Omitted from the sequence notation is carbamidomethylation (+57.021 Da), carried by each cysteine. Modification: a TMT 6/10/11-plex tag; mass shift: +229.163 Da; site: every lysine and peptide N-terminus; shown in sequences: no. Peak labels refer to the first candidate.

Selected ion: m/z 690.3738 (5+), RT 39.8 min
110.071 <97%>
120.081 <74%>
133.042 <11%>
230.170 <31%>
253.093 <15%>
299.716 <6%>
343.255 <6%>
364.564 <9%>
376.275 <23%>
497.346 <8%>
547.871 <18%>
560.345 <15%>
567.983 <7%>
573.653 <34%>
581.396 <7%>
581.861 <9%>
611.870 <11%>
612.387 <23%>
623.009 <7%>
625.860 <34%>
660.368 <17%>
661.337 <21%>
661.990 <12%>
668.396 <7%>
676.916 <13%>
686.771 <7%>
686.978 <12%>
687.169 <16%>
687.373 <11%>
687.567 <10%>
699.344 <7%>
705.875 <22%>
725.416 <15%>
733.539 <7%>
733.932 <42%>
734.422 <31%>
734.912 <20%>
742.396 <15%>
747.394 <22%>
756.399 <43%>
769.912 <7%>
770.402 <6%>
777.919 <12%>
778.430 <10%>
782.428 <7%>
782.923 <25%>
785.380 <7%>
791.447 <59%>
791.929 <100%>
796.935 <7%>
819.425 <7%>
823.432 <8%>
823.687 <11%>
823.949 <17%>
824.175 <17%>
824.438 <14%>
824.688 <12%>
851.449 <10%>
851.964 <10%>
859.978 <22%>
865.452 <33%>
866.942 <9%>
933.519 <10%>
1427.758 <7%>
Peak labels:
791.929	b(12)(2+)
110.071	imm. H
120.081	imm. F
791.447	y(9)(2+)
756.399	b(11)(2+)
733.932	y(8)(2+)
625.860	b(9)(2+)
573.653	y(10)(3+)
865.452	b(13)(2+)
230.170	whole tag
782.923	b(12)-H2O(2+)
612.387	y(6)(2+)
376.275	y(1)
705.875	b(10)(2+)
859.978	y(10)(2+)
747.394	b(11)-H2O(2+)
661.337	b(15)(3+)
547.871	y(5)(2+)
725.416	y(8)-NH3(2+)
253.093	int HD
560.345	b(8)(2+)
676.916	y(7)(2+)
686.978	prec-NH3(5+)
133.042	imm. C(cam)
933.519	y(11)(2+)
497.346	y(4)(2+)
686.771	prec-H2O(5+)
668.396	y(7)-NH3(2+)
581.396	b(3)-NH3
733.539	y(2)
785.380	b(18)(3+)
699.344	b(16)(3+)
299.716	b(3)(2+)
343.255	b(1)
Likeliest peptide: LVRPE(-h2o)VDVMCTAFHDNEETFLKK
Certainty: uncertain
Other possibilities: LVRPEVD(-h2o)VMCTAFHDNEETFLKK (uncertain)
Localization is not certain.
Taxon: Homo sapiens

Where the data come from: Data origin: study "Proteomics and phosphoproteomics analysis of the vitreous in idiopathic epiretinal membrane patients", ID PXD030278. The sample material stems from Homo sapiens. Sample conditions: material: vitreous humor. Protein digestion was performed with trypsin. MS/MS on Orbitrap Exploris 480, fragmentation by HCD.